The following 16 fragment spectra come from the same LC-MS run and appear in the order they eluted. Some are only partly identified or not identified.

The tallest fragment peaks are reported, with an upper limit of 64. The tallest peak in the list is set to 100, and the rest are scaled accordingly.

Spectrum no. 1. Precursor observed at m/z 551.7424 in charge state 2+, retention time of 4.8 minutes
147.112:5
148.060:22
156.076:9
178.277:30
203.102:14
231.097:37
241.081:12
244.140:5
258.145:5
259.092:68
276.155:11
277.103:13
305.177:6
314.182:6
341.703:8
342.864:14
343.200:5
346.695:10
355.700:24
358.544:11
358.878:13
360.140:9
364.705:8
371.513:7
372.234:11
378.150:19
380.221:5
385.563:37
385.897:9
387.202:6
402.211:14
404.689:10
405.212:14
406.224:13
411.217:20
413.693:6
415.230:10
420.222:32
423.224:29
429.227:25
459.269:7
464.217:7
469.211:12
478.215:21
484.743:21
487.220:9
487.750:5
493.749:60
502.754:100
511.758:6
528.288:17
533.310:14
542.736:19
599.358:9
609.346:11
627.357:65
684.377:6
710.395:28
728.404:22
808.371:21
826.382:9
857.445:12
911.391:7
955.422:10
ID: SRKSS[Phospho]VTEE
Probability: 0.85
Lower-ranked matches: SRKS[Phospho]SVTEE 0.10
Positional isomers that this scan does not fully resolve.
Precursor mass error: -0.1 ppm; Share of listed intensity explained: 51%; Stretches of unproven order: S1-R2, S5-V6
What each peak is, assuming the first:
148.060  y(1)
203.102  int. TE-28
231.097  int. TE
244.140  b(2)
259.092  y(2)-18
277.103  y(2)
314.182  b(6)-98(2+)
360.140  y(3)-18
364.705  b(7)-98(2+)
372.234  b(3)
378.150  y(3)
404.689  b(7)-18(2+)
413.693  b(7)(2+)
429.227  b(8)-98(2+)
459.269  b(4)
469.211  b(8)-18(2+)
478.215  b(8)(2+)
502.754  prec-98(2+)
528.288  b(5)-98
542.736  prec-18(2+)
627.357  b(6)-98
728.404  b(7)-98
808.371  b(7)-18
826.382  b(7)
857.445  b(8)-98
955.422  b(8)

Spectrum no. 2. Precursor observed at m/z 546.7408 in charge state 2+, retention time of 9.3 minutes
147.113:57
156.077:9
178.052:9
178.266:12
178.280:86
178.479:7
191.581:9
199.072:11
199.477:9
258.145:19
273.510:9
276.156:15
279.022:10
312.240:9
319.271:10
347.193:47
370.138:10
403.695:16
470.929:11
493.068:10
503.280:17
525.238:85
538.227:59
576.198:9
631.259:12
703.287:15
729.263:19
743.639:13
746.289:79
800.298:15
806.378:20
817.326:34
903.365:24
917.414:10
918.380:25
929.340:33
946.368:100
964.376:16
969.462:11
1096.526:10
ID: [Carbamyl]-NEGRMDAEK
Probability: 0.85
Lower-ranked matches: something else 0.15
Precursor mass error: +0.4 ppm; Share of listed intensity explained: 54%; Source protein: Zinc finger protein 638 (ZNF638, Q14966); Residues: 1334-1342; Stretches of unproven order: N1-E2, G3-M5
What each peak is:
147.113  y(1)
258.145  y(2)-18
276.156  y(2)
347.193  y(3)
403.695  y(7)(2+)
538.227  prec-17(2+)
631.259  b(5)
729.263  b(6)-17
746.289  b(6)
800.298  b(7)-17
806.378  y(7)
817.326  b(7)
917.414  y(8)-18
929.340  b(8)-17
946.368  b(8)

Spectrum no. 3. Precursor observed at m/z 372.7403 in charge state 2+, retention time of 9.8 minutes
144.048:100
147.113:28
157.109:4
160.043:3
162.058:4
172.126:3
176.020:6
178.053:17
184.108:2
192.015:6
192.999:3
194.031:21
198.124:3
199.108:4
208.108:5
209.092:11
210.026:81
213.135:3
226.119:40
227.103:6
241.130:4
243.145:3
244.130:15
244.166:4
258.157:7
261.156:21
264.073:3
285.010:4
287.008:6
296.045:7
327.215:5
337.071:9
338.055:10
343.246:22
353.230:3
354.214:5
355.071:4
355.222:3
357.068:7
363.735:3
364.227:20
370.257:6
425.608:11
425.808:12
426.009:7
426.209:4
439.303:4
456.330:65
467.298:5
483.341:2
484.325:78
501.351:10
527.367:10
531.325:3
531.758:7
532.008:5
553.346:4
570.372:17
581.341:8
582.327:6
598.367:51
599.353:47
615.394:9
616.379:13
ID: unknown

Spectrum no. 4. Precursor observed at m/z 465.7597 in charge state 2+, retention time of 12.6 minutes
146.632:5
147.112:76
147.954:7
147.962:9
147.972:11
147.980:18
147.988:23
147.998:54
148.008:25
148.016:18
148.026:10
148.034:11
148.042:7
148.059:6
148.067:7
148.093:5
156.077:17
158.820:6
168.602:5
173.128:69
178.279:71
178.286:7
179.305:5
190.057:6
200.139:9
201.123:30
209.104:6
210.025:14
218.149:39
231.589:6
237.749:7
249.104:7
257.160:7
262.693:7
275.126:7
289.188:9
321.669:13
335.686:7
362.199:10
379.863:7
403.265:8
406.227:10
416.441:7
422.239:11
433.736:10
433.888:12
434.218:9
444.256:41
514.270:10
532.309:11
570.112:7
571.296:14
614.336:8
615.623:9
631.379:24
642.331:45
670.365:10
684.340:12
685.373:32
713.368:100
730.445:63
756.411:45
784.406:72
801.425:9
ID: [Carbamyl]-NRSIGAAAK
Probability: 0.55
Lower-ranked matches: something else 0.45
What each peak is:
147.112  y(1)
200.139  y(2)-18
201.123  y(2)-17
218.149  y(2)
289.188  y(3)
321.669  b(6)(2+)
514.270  b(4)
571.296  b(5)
614.336  a(6)
642.331  b(6)
685.373  a(7)
713.368  b(7)
756.411  a(8)
784.406  b(8)

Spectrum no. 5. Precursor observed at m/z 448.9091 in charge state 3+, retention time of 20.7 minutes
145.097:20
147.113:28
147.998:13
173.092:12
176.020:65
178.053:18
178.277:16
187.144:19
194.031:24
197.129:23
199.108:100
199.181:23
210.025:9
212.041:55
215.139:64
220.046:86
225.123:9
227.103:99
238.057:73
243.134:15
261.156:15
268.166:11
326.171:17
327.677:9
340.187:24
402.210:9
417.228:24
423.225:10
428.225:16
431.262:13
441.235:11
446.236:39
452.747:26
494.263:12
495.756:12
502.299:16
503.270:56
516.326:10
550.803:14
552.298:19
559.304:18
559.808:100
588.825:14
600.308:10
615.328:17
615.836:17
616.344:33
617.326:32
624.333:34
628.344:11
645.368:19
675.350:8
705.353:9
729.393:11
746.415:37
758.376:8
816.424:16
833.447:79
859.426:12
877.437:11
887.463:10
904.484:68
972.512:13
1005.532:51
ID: PELTASTERVNK
Probability: 0.99
Precursor mass error: +0.7 ppm; Share of listed intensity explained: 59%; Source protein: Breast cancer type 1 susceptibility protein (BRCA1, P38398); Residues: 1637-1648; Stretches of unproven order: R9-V10
What each peak is:
145.097  int. TA-28
147.113  y(1)
173.092  int. TA
187.144  int. LT-28
197.129  int. LT-18
199.108  a(2)
215.139  int. LT
225.123  int. EL-18
227.103  b(2)
243.134  int. EL
261.156  y(2)
340.187  b(3)
417.228  y(7)(2+)
423.225  b(4)-18
441.235  b(4)
452.747  y(8)(2+)
494.263  b(5)-18
503.270  y(9)(2+)
516.326  y(4)
550.803  y(10)-18(2+)
559.808  y(10)(2+)
615.328  y(11)-18(2+)
624.333  y(11)(2+)
628.344  y(5)-17
645.368  y(5)
729.393  y(6)-17
746.415  y(6)
816.424  y(7)-17
833.447  y(7)
887.463  y(8)-17
904.484  y(8)
1005.532  y(9)

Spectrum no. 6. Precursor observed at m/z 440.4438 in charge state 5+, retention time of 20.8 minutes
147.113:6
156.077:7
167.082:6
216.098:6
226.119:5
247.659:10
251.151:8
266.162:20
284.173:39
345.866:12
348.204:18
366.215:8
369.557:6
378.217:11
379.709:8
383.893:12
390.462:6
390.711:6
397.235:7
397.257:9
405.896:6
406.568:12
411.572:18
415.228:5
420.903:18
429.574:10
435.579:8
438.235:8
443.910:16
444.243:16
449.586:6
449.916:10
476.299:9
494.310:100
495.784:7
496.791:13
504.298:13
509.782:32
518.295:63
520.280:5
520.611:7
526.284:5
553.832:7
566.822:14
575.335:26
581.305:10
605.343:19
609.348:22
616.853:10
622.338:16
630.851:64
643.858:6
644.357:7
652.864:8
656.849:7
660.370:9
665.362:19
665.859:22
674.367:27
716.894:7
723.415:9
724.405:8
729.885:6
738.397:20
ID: [Carbamyl]-HLRQTRTVPQSQTQPLHK
Probability: 0.55
Lower-ranked matches: something else 0.45
What each peak is:
147.113  y(1)
216.098  int. QS
226.119  int. PQ
247.659  y(4)(2+)
251.151  int. LH
266.162  a(2)
284.173  y(2)
345.866  b(8)(3+)
348.204  int. PLH
378.217  b(9)(3+)
397.257  y(3)
420.903  b(10)(3+)
449.916  b(11)(3+)
476.299  y(4)-18
494.310  y(4)
509.782  b(8)-17(2+)
518.295  b(8)(2+)
526.284  b(13)(3+)
566.822  b(9)(2+)
605.343  y(5)-17
622.338  b(10)-17(2+)
630.851  b(10)(2+)
665.362  b(11)-18(2+)
665.859  b(11)-17(2+)
674.367  b(11)(2+)
723.415  y(6)
729.885  b(12)-17(2+)
738.397  b(12)(2+)

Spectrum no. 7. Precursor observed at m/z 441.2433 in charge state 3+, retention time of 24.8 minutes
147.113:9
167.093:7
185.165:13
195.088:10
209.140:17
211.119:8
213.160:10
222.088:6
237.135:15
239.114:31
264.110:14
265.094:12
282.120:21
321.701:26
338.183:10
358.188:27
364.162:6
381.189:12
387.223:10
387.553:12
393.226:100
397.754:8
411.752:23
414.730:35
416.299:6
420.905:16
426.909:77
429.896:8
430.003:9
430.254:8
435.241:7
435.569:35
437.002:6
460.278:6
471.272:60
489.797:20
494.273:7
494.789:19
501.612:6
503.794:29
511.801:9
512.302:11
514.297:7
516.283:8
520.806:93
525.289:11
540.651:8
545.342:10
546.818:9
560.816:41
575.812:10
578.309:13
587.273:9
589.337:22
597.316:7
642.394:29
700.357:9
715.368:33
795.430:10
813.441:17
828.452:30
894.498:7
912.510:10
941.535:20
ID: [Carbamyl]-THVLLHRMSGK
Probability: 0.85
Lower-ranked matches: something else 0.15
Precursor mass error: -0.3 ppm; Share of listed intensity explained: 47%; Source protein: AP-3 complex subunit beta-1 (AP3B1, O00203); Residues: 870-880; Stretches of unproven order: R7-M8, S9-G10
What each peak is:
147.113  y(1)
264.110  b(2)-18
282.120  b(2)
358.188  y(6)(2+)
381.189  b(3)
393.226  y(10)(3+)
414.730  y(7)(2+)
435.241  prec-18(3+)
435.569  prec-17(3+)
471.272  y(8)(2+)
494.273  b(4)
511.801  y(9)-18(2+)
512.302  y(9)-18(2+) iso1
516.283  b(8)(2+)
520.806  y(9)(2+)
578.309  y(5)
589.337  y(10)(2+)
715.368  y(6)
828.452  y(7)
941.535  y(8)

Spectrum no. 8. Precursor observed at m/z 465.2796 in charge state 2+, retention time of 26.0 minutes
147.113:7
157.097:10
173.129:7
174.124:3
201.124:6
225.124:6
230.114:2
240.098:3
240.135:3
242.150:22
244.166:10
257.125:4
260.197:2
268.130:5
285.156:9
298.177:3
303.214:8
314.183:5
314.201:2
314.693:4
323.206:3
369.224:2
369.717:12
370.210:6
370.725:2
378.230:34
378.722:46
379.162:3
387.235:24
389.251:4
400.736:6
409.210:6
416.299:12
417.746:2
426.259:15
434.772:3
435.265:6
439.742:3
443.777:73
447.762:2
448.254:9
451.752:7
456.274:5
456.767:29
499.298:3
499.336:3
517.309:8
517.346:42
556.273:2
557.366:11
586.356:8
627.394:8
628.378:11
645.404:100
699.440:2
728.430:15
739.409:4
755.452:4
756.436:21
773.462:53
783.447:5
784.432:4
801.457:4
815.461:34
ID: [Carbamyl]-LQQTLRK
Probability: 0.80
Lower-ranked matches: something else 0.20
What each peak is:
147.113  y(1)
157.097  b(1)
230.114  int. QT
257.125  int. QQ
268.130  b(2)-17
285.156  b(2)
303.214  y(2)
314.201  y(5)-18(2+)
314.693  y(5)-17(2+)
323.206  y(5)(2+)
378.230  y(6)-18(2+)
378.722  y(6)-17(2+)
387.235  y(6)(2+)
416.299  y(3)
456.274  prec-18(2+)
456.767  prec-17(2+)
499.298  int. QTLR
499.336  y(4)-18
517.346  y(4)
627.394  y(5)-18
628.378  y(5)-17
645.404  y(5)
755.452  y(6)-18
756.436  y(6)-17
773.462  y(6)
783.447  b(6)

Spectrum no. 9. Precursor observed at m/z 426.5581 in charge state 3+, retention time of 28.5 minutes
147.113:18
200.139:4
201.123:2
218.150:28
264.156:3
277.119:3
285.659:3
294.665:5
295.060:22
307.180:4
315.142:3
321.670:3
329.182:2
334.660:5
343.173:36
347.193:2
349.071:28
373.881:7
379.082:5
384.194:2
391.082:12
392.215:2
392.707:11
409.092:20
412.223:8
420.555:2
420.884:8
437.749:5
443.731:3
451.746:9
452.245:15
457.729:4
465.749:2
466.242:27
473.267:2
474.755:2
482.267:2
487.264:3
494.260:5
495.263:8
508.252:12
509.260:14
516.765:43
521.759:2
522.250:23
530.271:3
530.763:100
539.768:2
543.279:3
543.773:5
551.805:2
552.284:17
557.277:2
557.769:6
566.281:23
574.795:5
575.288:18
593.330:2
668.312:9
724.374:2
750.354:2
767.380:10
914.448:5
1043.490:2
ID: [Carbamyl]-DRVRDVFEAK
Probability: 0.70
Lower-ranked matches: something else 0.30
What each peak is:
147.113  y(1)
200.139  y(2)-18
201.123  y(2)-17
218.150  y(2)
277.119  int. FE
285.659  b(4)(2+)
315.142  b(2)
329.182  y(3)-18
334.660  b(5)-17(2+)
343.173  b(5)(2+)
347.193  y(3)
373.881  y(9)(3+)
384.194  b(6)-17(2+)
392.707  b(6)(2+)
420.555  prec-18(3+)
420.884  prec-17(3+)
457.729  b(7)-17(2+)
466.242  b(7)(2+)
482.267  y(8)(2+)
494.260  y(4)
521.759  b(8)-18(2+)
522.250  b(8)-17(2+)
530.763  b(8)(2+)
551.805  y(9)-17(2+)
557.277  b(9)-18(2+)
557.769  b(9)-17(2+)
566.281  b(9)(2+)
593.330  y(5)
668.312  b(5)-17
767.380  b(6)-17
914.448  b(7)-17
1043.490  b(8)-17

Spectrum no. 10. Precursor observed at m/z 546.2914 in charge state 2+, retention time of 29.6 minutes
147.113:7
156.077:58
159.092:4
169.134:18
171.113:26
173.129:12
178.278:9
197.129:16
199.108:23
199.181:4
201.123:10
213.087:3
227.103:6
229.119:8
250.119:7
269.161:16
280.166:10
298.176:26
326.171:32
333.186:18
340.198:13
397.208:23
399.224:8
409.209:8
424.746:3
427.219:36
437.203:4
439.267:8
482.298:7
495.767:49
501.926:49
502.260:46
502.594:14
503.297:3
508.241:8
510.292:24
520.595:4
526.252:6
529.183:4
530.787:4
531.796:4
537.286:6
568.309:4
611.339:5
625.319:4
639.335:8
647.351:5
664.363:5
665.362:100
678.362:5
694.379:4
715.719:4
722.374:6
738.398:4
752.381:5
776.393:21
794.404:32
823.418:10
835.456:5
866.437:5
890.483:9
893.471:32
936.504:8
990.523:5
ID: TPVEPEVAIH
Probability: 0.99
Precursor mass error: +2.2 ppm; Share of listed intensity explained: 72%; Source protein: Small ribosomal subunit protein uS10 (RPS20, P60866); Residues: 9-18; Stretches of unproven order: none
What each peak is:
156.077  y(1)
169.134  int. PV-28
171.113  a(2)
197.129  int. PV
199.108  b(2)
201.123  int. VE-28
227.103  int. EP
229.119  int. VE
269.161  y(2)
280.166  b(3)-18
298.176  b(3)
326.171  int. PVE
333.186  y(6)(2+)
340.198  y(3)
397.208  int. PEVA
399.224  a(4)
409.209  b(4)-18
427.219  b(4)
439.267  y(4)
495.767  y(9)(2+)
510.292  int. PEVAI
537.286  prec-18(2+)
568.309  y(5)
647.351  y(6)-18
665.362  y(6)
752.381  b(7)
776.393  y(7)-18
794.404  y(7)
823.418  b(8)
893.471  y(8)
936.504  b(9)
990.523  y(9)

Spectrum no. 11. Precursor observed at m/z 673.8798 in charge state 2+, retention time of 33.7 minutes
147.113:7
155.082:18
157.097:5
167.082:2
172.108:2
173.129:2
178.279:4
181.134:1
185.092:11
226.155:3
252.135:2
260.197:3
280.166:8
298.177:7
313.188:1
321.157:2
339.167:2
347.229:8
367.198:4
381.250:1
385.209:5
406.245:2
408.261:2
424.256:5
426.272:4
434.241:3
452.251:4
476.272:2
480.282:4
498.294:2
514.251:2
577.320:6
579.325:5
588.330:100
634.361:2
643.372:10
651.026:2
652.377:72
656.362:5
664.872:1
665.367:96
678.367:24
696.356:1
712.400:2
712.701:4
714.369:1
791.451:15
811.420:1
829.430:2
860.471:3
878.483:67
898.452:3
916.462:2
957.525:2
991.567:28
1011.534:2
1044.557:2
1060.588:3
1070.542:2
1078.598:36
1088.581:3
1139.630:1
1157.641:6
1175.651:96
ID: [Carbamyl]-KPSISITTESLK
Probability: 0.90
Precursor mass error: -0.2 ppm; Share of listed intensity explained: 76%; Stretches of unproven order: none
What each peak is:
147.113  y(1)
157.097  int. PS-28
167.082  int. PS-18
172.108  b(1)
185.092  int. PS
252.135  b(2)-17
260.197  y(2)
280.166  int. PSI-18
298.177  int. PSI
339.167  b(3)-17
347.229  y(3)
385.209  int. PSIS
452.251  b(4)-17
476.272  y(4)
498.294  int. PSISI
577.320  y(5)
579.325  y(11)-18(2+)
588.330  y(11)(2+)
664.872  prec-18(2+)
665.367  prec-17(2+)
678.367  y(6)
791.451  y(7)
860.471  y(8)-18
878.483  y(8)
991.567  y(9)
1060.588  y(10)-18
1070.542  b(10)-17
1078.598  y(10)
1157.641  y(11)-18
1175.651  y(11)

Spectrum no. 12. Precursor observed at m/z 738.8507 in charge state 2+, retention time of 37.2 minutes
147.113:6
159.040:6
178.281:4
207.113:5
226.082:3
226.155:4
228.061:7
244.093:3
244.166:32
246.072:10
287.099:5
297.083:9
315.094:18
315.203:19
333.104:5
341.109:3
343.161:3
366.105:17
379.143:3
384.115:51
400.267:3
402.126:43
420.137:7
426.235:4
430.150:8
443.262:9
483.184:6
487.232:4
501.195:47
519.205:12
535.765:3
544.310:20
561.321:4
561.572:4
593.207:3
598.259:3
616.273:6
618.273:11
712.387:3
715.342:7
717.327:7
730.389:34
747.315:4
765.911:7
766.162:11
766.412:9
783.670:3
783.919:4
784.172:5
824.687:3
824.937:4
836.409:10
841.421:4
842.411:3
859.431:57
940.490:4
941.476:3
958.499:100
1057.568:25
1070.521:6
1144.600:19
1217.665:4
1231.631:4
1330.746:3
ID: [Carbamyl]-DSSSVVEWTQAPK
Probability: 0.90
Precursor mass error: -1.6 ppm; Share of listed intensity explained: 69%; Stretches of unproven order: none
What each peak is:
147.113  y(1)
159.040  b(1)
226.155  y(2)-18
228.061  b(2)-18
244.166  y(2)
246.072  b(2)
315.094  b(3)-18
315.203  y(3)
333.104  b(3)
402.126  b(4)-18
420.137  b(4)
426.235  y(4)-17
443.262  y(4)
487.232  int. WTQA
501.195  b(5)-18
519.205  b(5)
544.310  y(5)
618.273  b(6)
730.389  y(6)
747.315  b(7)
841.421  y(7)-18
842.411  y(7)-17
859.431  y(7)
940.490  y(8)-18
941.476  y(8)-17
958.499  y(8)
1057.568  y(9)
1144.600  y(10)
1231.631  y(11)

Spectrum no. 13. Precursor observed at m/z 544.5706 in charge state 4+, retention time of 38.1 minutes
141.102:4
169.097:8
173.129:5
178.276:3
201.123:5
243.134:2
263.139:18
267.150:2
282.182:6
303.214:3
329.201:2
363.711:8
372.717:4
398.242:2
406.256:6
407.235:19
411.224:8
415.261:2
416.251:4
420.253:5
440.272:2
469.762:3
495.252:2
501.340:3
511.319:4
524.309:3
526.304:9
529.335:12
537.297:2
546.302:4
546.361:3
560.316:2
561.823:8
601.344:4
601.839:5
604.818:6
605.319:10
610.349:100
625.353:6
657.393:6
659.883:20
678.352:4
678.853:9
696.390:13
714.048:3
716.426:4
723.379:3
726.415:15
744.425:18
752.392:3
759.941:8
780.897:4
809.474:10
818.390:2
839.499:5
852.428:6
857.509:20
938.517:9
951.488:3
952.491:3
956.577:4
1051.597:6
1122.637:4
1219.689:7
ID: KISSIQSIVPALEIANAHRK
Probability: 0.90
Precursor mass error: -0.1 ppm; Share of listed intensity explained: 79%; Stretches of unproven order: K1-S4, N16-A17, R19-K20
What each peak is:
141.102  int. PA-28
169.097  int. PA
173.129  int. IS-28
201.123  int. IS
243.134  int. LE
282.182  int. PAL
303.214  y(2)
329.201  b(6)(2+)
363.711  b(7)-18(2+)
372.717  b(7)(2+)
398.242  b(4)-18
407.235  y(11)(3+)
411.224  int. PALE
416.251  b(4)
420.253  b(8)-18(2+)
440.272  y(3)
469.762  y(8)(2+)
501.340  a(5)
524.309  int. PALEI
526.304  y(9)(2+)
529.335  b(5)
561.823  y(10)(2+)
601.344  y(11)-18(2+)
601.839  y(11)-17(2+)
610.349  y(11)(2+)
625.353  y(5)
657.393  b(6)
659.883  y(12)(2+)
696.390  y(6)
716.426  y(13)(2+)
726.415  b(7)-18
744.425  b(7)
759.941  y(14)(2+)
809.474  y(7)
839.499  b(8)-18
857.509  b(8)
938.517  y(8)
956.577  b(9)
1051.597  y(9)
1122.637  y(10)
1219.689  y(11)

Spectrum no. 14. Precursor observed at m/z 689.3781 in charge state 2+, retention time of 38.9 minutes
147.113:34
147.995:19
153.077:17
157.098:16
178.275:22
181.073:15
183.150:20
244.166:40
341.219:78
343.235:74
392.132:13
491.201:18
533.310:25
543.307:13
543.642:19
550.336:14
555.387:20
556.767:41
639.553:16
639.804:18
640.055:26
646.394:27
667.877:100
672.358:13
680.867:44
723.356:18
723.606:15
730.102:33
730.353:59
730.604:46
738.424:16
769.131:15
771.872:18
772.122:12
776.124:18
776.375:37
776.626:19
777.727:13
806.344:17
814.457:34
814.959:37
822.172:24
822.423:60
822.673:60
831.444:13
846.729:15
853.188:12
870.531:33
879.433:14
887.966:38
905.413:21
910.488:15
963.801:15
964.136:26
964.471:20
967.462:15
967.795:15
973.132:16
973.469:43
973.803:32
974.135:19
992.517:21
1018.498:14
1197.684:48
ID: [Carbamyl]-HGGNVSLDVLPVK
Probability: 0.40
Lower-ranked matches: something else 0.60
What each peak is:
147.113  y(1)
153.077  a(1)
181.073  b(1)
343.235  y(3)
392.132  b(4)-17
491.201  b(5)-17
555.387  y(5)
680.867  prec-17(2+)
806.344  b(8)-17
870.531  y(8)
905.413  b(9)-17
1018.498  b(10)-17
1197.684  y(12)

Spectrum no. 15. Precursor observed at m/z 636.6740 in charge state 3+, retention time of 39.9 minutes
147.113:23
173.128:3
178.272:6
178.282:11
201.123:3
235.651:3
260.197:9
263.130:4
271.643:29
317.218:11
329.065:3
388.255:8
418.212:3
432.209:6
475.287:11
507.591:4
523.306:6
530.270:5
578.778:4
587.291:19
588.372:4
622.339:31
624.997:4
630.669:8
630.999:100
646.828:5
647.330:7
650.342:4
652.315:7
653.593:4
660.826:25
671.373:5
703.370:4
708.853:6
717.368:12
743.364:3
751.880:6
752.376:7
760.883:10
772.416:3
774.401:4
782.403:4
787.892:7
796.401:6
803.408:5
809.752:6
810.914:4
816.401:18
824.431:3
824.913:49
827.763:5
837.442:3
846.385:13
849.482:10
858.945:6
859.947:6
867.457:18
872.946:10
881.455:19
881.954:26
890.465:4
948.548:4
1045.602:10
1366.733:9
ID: [Carbamyl]-RARDYSAPVNFISAGLK
Probability: 0.65
Lower-ranked matches: something else 0.35
What each peak is:
147.113  y(1)
173.128  int. IS-28
201.123  int. IS
260.197  y(2)
263.130  b(4)-17(2+)
271.643  b(4)(2+)
317.218  y(3)
388.255  y(4)
432.209  b(7)(2+)
475.287  y(5)
523.306  y(10)(2+)
530.270  b(9)(2+)
578.778  b(10)-17(2+)
587.291  b(10)(2+)
588.372  y(6)
630.669  prec-18(3+)
630.999  prec-17(3+)
652.315  b(11)-17(2+)
660.826  b(11)(2+)
708.853  b(12)-17(2+)
717.368  b(12)(2+)
751.880  b(13)-18(2+)
752.376  b(13)-17(2+)
760.883  b(13)(2+)
787.892  b(14)-17(2+)
796.401  b(14)(2+)
816.401  b(15)-17(2+)
824.913  b(15)(2+)
846.385  b(7)-17
849.482  y(8)
872.946  b(16)-17(2+)
881.455  b(16)(2+)
881.954  b(16)(2+) iso1
948.548  y(9)
1045.602  y(10)
1366.733  y(13)

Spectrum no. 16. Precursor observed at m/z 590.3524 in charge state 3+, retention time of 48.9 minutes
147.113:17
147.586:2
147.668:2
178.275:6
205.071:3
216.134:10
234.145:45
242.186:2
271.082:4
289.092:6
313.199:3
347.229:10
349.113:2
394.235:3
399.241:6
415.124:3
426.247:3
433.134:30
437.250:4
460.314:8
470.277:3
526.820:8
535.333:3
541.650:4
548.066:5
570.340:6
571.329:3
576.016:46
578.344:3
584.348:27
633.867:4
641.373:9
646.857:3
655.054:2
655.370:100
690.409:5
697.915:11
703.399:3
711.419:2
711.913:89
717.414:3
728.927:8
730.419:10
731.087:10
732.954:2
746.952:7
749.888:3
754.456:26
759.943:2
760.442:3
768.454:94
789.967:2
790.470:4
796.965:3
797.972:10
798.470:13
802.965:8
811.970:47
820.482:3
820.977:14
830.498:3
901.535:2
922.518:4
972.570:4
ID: [Carbamyl]-IRGSLARAALQELLSK
Probability: 0.65
Lower-ranked matches: something else 0.35
What each peak is:
147.113  y(1)
216.134  y(2)-18
234.145  y(2)
313.199  b(2)
347.229  y(3)
399.241  b(7)(2+)
426.247  b(8)-17(2+)
460.314  y(4)
470.277  b(9)(2+)
526.820  b(10)(2+)
570.340  b(5)
584.348  prec-18(3+)
641.373  b(6)
646.857  b(12)-17(2+)
655.370  b(12)(2+)
703.399  b(13)-17(2+)
711.913  b(13)(2+)
717.414  y(6)
728.927  y(14)(2+)
759.943  b(14)-17(2+)
760.442  b(14)-17(2+) iso1
768.454  b(14)(2+)
797.972  y(15)-18(2+)
798.470  y(15)-17(2+)
802.965  b(15)-18(2+)
811.970  b(15)(2+)
830.498  y(7)
901.535  y(8)
922.518  b(9)-17
972.570  y(9)

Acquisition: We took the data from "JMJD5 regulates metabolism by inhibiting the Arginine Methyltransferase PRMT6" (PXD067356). The study's record names Homo sapiens and Mus musculus. The sample: genotype: JMJD5 catalytically dead mutant. Cleaved with trypsin. Fragmentation by HCD; spectra measured on Orbitrap Fusion Lumos.